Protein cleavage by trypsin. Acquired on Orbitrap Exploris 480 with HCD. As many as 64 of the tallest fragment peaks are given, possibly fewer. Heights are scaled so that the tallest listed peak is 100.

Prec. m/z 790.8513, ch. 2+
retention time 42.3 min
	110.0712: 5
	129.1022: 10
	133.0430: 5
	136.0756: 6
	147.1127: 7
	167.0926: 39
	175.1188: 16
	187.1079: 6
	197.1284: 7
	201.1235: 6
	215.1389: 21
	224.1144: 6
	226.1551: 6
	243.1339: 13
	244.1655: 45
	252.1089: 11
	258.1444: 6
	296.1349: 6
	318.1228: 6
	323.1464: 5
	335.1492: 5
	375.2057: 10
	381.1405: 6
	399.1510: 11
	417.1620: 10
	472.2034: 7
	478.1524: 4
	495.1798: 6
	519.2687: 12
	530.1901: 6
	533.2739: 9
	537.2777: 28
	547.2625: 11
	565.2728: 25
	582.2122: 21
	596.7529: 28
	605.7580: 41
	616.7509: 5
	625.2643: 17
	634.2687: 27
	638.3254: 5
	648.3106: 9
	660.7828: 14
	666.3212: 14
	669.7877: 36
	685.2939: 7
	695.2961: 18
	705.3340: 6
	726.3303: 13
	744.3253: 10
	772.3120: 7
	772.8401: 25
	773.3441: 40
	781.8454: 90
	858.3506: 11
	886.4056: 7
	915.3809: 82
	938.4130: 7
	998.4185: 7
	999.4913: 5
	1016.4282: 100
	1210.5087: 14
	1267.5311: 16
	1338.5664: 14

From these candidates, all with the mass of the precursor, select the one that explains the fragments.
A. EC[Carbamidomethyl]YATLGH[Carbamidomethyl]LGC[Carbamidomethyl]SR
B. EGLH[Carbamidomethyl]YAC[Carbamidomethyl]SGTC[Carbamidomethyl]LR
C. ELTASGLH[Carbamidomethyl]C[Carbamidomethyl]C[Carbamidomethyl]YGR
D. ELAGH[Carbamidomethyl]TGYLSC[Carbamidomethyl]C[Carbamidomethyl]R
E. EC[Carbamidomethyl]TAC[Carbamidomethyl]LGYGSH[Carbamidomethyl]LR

Result: D, ELAGH[Carbamidomethyl]TGYLSC[Carbamidomethyl]C[Carbamidomethyl]R. In terms of matched b and y ions, the counts are 2 for A, 2 for B, 5 for C, 19 for D and 2 for E.

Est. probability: 0.90
Assigned peaks:
175.1188 y1
335.1492 y2
495.1798 y3
582.2122 y4
695.2961 y5
915.3809 y7
1016.4282 y8
1210.5087 y9
605.7580 y9++
1267.5311 y10
634.2687 y10++
1338.5664 y11
669.7877 y11++
726.3303 y12++
243.1339 b2
565.2728 b5
666.3212 b6
886.4056 b8
999.4913 b9
318.1228 y2-NH3
478.1524 y3-NH3
998.4185 y8-H2O
596.7529 y9-H2O++
625.2643 y10-H2O++
660.7828 y11-H2O++
547.2625 b5-H2O
648.3106 b6-H2O
705.3340 b7-H2O
215.1389 a2
537.2777 a5
638.3254 a6
781.8454 prec-H2O++
201.1235 internal LS
224.1144 internal GH[Carbamidomethyl]-CO
252.1089 internal GH[Carbamidomethyl]
296.1349 internal H[Carbamidomethyl]T
323.1464 internal AGH[Carbamidomethyl]
110.0712 imm(H)
133.0430 imm(C(cam))
136.0756 imm(Y)